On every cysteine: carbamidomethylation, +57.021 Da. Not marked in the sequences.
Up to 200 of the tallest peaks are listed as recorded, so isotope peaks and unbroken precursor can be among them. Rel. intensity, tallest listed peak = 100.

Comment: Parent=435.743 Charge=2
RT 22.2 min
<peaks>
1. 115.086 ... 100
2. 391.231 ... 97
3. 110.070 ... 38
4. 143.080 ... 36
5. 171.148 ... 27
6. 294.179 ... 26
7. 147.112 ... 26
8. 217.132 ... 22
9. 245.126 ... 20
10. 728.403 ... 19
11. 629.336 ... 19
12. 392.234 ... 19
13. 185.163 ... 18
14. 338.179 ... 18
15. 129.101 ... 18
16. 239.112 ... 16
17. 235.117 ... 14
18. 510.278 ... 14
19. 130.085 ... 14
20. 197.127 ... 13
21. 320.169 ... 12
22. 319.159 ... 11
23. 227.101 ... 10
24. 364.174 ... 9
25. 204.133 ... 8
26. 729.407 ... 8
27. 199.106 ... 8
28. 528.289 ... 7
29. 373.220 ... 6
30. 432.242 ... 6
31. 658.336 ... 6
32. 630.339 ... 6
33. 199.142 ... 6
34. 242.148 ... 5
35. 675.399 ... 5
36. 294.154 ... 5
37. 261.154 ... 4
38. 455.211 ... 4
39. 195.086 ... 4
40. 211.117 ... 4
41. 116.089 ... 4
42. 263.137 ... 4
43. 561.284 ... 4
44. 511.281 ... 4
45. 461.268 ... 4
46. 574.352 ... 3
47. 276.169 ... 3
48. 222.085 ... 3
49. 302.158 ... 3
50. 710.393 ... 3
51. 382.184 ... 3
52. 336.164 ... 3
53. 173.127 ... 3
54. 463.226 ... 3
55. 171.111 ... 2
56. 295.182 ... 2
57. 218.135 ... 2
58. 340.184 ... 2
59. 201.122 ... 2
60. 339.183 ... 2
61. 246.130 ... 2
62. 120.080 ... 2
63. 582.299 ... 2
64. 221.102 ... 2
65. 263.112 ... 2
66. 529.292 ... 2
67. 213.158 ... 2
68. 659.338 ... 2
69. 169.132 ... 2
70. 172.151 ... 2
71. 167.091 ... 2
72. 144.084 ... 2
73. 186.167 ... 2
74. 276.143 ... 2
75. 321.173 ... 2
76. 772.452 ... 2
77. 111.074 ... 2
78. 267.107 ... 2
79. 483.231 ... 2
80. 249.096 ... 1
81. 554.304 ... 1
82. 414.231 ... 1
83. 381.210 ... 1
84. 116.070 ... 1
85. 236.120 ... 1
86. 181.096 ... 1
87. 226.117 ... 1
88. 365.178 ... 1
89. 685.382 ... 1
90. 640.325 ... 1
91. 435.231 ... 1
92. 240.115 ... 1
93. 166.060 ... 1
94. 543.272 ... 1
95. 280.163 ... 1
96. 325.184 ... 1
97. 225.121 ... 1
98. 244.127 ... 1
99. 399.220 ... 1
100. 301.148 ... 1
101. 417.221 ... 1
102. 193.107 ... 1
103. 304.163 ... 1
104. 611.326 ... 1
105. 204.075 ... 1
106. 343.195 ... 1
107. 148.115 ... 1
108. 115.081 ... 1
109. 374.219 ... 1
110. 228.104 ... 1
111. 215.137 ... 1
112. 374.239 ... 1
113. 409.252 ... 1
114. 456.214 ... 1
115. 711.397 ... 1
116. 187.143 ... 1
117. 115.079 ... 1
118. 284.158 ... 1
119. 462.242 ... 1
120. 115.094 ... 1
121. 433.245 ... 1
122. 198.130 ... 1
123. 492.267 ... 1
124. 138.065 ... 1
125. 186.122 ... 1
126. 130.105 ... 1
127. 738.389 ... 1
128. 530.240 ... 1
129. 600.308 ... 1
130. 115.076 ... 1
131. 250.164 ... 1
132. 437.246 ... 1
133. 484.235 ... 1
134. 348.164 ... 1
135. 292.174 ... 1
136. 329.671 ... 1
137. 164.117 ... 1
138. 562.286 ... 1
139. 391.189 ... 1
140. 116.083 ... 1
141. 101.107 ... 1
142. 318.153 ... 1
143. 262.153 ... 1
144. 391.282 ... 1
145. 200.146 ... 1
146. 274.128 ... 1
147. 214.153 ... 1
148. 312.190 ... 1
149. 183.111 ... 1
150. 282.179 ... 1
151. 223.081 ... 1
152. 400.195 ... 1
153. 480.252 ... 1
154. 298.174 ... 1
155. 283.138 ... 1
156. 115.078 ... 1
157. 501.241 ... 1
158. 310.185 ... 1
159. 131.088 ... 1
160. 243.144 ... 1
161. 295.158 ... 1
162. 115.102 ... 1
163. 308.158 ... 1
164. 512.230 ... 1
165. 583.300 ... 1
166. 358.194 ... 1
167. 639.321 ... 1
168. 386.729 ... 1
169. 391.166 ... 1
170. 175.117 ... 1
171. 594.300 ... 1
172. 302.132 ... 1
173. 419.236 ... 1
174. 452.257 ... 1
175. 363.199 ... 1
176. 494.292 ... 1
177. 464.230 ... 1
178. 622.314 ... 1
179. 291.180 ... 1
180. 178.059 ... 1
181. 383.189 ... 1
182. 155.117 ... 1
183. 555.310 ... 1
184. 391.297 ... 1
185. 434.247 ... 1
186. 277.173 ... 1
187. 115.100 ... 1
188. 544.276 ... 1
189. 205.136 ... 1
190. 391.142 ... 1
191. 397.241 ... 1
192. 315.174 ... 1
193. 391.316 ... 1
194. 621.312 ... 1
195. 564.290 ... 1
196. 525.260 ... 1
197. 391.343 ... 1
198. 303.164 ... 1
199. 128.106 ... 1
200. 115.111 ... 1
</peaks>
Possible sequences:
1. [Carbamyl]-VVTHPFK	very high
Modified residues: carbamylation on the N-terminus; Explained intensity: 68%; Protein: NADPH oxidase 2 (CYBB, P04839); Location: 300-306; Organism: Homo sapiens; Measured neutral mass: 869.471 Da
Peak identities: 147.11 is y(1), 294.18 is y(2), 391.23 is y(3), 528.29 is y(4), 629.34 is y(5), 315.17 is y(5)²⁺, 728.40 is y(6), 143.08 is b(1), 242.15 is b(2), 343.20 is b(3), 480.25 is b(4), 129.10 is y(1)-H2O, 130.09 is y(1)-NH3, 276.17 is y(2)-H2O, 373.22 is y(3)-H2O, 510.28 is y(4)-H2O, 611.33 is y(5)-H2O, 710.39 is y(6)-H2O, 325.18 is b(3)-H2O, 462.24 is b(4)-H2O, 115.09 is a(1), 214.15 is a(2), 452.26 is a(4), 173.13 is int(VT-CO), 183.11 is int(VT-H2O), 201.12 is int(VT), 211.12 is int(TH-CO), 217.13 is int(PF-CO), 221.10 is int(TH-H2O), 235.12 is int(HP), 239.11 is int(TH), 245.13 is int(PF), 318.15 is int(THP-H2O), 320.17 is int(VTH-H2O), 336.16 is int(THP), 338.18 is int(VTH), 382.18 is int(HPF), 435.23 is int(VTHP), 483.23 is int(THPF), 101.11 is immonium K, 110.07 is immonium H, 120.08 is immonium F, 111.07 is immonium H+i, 130.11 is y(1)-H2O+i, 131.09 is y(1)-NH3+i, 144.08 is b(1)+i, 148.12 is y(1)+i, 218.14 is int(PF-CO)+i, 236.12 is int(HP)+i, 240.12 is int(TH)+i, 246.13 is int(PF)+i, 277.17 is y(2)-H2O+i, 295.18 is y(2)+i, 321.17 is int(VTH-H2O)+i, 339.18 is int(VTH)+i, 383.19 is int(HPF)+i, 484.24 is int(THPF)+i, 511.28 is y(4)-H2O+i, 529.29 is y(4)+i, 630.34 is y(5)+i, 711.40 is y(6)-H2O+i, 729.41 is y(6)+i

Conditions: Sample origin: Homo sapiens. Conditions of this sample: clinical group: histologically normal; time: adult; material: monocytes; extract: basic reversed-phase peptide fractionation; method: basic reversed-phase fractionation, LTQ Orbitrap Velos; fraction: 11. The sample was digested using trypsin. Fragmentation mode: HCD.